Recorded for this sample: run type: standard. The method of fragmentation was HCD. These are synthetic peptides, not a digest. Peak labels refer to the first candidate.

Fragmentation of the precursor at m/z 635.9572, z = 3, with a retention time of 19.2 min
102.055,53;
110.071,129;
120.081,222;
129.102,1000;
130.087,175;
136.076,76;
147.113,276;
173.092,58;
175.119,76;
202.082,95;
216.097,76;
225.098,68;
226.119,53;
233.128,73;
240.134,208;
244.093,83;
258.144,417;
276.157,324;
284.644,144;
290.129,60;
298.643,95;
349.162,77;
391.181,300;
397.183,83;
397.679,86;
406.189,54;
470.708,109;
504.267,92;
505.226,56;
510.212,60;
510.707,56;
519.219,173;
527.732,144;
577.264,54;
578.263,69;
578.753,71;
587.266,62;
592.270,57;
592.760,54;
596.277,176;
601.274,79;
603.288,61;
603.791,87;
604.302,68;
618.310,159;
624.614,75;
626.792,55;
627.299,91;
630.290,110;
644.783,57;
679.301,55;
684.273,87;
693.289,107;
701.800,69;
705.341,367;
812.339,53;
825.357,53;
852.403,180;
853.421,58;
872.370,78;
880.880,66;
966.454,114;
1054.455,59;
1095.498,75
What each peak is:
m/z 147.113: y1 +K
m/z 276.157: y2 +E
m/z 391.181: y3 +D
m/z 504.267: y4 +I
m/z 618.310: y5 +N
m/z 705.341: y6 +S
m/z 852.403: y7 +F
m/z 966.454: y8 +N
m/z 1095.498: y9 +E
m/z 825.357: y14^2+
m/z 596.277: b5
m/z 298.643: b5^2+
m/z 349.162: b6^2+ +T
m/z 406.189: b7^2+ +N
m/z 470.708: b8^2+ +E
m/z 1054.455: b9 +N
m/z 527.732: b9^2+
m/z 601.274: b10^2+ +F
m/z 644.783: b11^2+ +S
m/z 701.800: b12^2+ +N
m/z 129.102: y1-H2O
m/z 130.087: y1-NH3
m/z 258.144: y2-H2O
m/z 880.880: y15-NH3^2+
m/z 240.134: b2-NH3
m/z 120.081: b2-H2O^2+
m/z 578.263: b5-H2O
m/z 290.129: b5-NH3^2+
m/z 397.183: b7-H2O^2+
m/z 397.679: b7-NH3^2+
m/z 519.219: b9-NH3^2+
m/z 592.760: b10-NH3^2+
m/z 693.289: b12-NH3^2+
m/z 630.290: p-NH3^3+
m/z 202.082: int. SN
m/z 216.097: int. TN
m/z 225.098: int. SH
m/z 244.093: int. QD
m/z 102.055: immonium E
m/z 110.071: immonium H
Putative peptide: KQDSHTNENFSNIDEK
Match probability: 0.99
Mods: none; Molecular formula: C78H120N24O32; Monoisotopic mass: 1904.8500 Da; Order not fixed by the main ion series: K1-Q2, D3-H5